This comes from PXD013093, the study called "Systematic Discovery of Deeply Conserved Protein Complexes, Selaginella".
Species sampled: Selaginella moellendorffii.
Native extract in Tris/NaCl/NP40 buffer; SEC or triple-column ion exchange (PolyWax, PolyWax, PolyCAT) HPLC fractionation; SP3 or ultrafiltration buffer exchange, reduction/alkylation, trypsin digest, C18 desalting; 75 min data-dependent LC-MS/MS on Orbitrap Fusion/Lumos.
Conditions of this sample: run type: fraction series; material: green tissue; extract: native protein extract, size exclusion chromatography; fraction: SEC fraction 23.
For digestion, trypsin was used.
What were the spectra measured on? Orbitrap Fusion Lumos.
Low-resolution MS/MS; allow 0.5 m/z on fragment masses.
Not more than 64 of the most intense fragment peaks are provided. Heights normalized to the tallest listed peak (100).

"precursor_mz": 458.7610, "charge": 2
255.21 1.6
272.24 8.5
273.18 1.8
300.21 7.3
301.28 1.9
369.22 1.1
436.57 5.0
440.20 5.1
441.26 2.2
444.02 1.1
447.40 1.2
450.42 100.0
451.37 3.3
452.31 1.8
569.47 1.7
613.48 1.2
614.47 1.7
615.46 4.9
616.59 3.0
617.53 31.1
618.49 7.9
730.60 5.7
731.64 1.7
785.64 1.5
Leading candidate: WIDILEK (75%) or another sequence or form (25%)
Fragment matches:
272.24 → a2
300.21 → b2
617.53 → y5
618.49 → y5 13C
730.60 → y6
731.64 → y6 13C